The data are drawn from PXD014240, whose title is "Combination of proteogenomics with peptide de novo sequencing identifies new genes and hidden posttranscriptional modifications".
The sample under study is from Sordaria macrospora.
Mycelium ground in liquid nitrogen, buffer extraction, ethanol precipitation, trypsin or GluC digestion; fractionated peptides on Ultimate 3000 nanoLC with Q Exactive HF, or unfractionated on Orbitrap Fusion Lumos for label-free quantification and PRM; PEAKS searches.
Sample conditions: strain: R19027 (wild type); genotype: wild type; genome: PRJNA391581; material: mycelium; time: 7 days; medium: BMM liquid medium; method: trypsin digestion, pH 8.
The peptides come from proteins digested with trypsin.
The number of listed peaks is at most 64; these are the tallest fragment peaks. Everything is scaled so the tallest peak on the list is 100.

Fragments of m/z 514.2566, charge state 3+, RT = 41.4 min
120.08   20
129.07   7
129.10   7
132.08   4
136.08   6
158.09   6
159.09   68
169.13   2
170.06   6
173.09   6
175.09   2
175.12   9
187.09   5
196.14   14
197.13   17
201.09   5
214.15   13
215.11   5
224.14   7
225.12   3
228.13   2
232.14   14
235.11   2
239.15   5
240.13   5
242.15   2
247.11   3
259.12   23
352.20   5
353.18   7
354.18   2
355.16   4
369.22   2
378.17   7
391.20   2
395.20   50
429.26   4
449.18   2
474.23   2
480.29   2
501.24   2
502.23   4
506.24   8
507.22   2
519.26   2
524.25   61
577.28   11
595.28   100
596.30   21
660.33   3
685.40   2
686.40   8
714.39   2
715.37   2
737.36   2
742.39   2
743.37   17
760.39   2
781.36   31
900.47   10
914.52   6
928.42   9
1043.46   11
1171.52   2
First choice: QIQKDFWAEYGR
Conf.: high
Chemical formula: C71H101N19O20 | Calculated mass: 1539.7470 Da | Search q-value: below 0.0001 | Protein match: Phosphoglucomutase (SMACR_04221, A0A8S8ZTC5) | Residues: 408-419 | Protein's organism: Sordaria macrospora | Neutral mass: 1539.748 Da | Order not shown by the fragments: Q1-I2, Q3-K4
Peak annotations:
175.12 y1
232.14 y2
395.20 y3
524.25 y4
595.28 y5
781.36 y6
928.42 y7
1043.46 y8
242.15 b2
760.39 b6
158.09 y1-NH3
215.11 y2-NH3
378.17 y3-NH3
506.24 y4-H2O
507.22 y4-NH3
577.28 y5-H2O
224.14 b2-H2O
225.12 b2-NH3
352.20 b3-H2O
353.18 b3-NH3
480.29 b4-H2O
596.30 b5-NH3
742.39 b6-H2O
743.37 b6-NH3
214.15 a2
173.09 internal-AE-CO
201.09 internal-AE
391.20 internal-KDF
449.18 internal-DFW
519.26 internal-QKDF
120.08 imm(F)
136.08 imm(Y)
159.09 imm(W)